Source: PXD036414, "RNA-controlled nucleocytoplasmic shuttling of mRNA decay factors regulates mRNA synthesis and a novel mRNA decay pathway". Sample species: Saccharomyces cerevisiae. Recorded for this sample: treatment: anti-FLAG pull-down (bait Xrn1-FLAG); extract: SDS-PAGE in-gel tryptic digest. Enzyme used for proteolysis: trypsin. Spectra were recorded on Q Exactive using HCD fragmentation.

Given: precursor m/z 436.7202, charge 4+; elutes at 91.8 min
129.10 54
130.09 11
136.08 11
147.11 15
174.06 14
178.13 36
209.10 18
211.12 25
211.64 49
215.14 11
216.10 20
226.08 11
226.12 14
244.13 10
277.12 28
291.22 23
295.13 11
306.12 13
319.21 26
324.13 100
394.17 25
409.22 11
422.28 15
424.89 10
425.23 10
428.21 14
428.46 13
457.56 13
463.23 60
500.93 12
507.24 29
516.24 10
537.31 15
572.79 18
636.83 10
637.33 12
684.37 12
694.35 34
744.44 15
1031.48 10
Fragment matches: y1+ = 147.11, y3+ = 422.28, y3++ = 211.64, y4+ = 537.31, y5+ = 684.37, y7+ = 1031.48, y8++ = 572.79, y9++ = 636.83, y9+++ = 424.89, y10++ = 694.35, y10+++ = 463.23, y11+++ = 500.93, y1-H2O+ = 129.10, y1-NH3+ = 130.09, y7-H2O++ = 507.24, b2-H2O+ = 226.08, a2+ = 216.10, DK internal = 244.13, y9+++ isotope = 425.23, y9++ isotope = 637.33
Leading candidate: NEIDKIEW(diox)FDFKK, probability 85%
PTMs: dioxidation on W8 | Chemical formula: C81H118N18O25 | Calculated mass: 1742.8516 Da | Cleavages seen: 9 of 12 | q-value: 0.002 | Residues the ladder does not order: N1-E2, E7-W8, F11-K12